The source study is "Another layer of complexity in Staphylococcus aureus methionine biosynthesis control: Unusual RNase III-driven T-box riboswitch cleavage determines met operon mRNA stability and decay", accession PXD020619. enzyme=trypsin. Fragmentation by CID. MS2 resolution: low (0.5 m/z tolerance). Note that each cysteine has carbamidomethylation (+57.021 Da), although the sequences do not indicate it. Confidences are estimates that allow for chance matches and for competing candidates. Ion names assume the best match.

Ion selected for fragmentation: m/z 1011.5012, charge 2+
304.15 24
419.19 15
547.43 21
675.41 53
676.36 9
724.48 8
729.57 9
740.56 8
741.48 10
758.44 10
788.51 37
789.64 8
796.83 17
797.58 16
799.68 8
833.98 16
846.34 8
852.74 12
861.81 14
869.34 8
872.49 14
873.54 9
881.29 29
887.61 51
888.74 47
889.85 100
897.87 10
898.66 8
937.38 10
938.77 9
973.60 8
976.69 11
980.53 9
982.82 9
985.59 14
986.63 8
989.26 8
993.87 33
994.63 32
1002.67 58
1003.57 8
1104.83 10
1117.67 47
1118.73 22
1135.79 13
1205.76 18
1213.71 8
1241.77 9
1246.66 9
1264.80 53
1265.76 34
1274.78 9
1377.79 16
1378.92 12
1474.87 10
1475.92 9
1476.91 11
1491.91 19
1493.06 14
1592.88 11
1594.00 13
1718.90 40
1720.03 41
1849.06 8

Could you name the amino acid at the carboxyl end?
Arginine, R.

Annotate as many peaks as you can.
889.85 y15^2+, 675.41 y5, 1264.80 y10, 887.61 y7, 1117.67 y9, 1720.03 b15 M+1, 1718.90 b15, 788.51 y6, 1265.76 y10 M+1, 304.15 y2, 1118.73 y9 M+1, 547.43 y4, 1491.91 y12, 1377.79 y11, 419.19 y3, 1493.06 y12 M+1, 985.59 y8-NH3, 1594.00 y13 M+1, 1378.92 y11 M+1, 1592.88 y13, 758.44 b7, 741.48 b7-NH3, 1474.87 y12-NH3, 676.36 y5 M+1, 1246.66 y10-H2O, 740.56 b7-H2O, 789.64 y6 M+1, 986.63 y8-NH3 M+1

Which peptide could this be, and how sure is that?
MIGQTNLFDDVLKQDER
Confidence: 99%
Not ruled out: none in contention

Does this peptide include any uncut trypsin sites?
Uncut after K13; total 1.

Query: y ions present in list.
y2, y3, y4, y5, y6, y7, y9, y10, y11, y12, y13 and y15.

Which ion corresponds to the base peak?
mz=889.85; ion=y15^2+; description=the last 15 residues (GQTNLFDDVLKQDER), charge 2+

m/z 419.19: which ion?
Ion y3 is the peak at m/z 419.19: the last 3 residues (DER), charge 1+.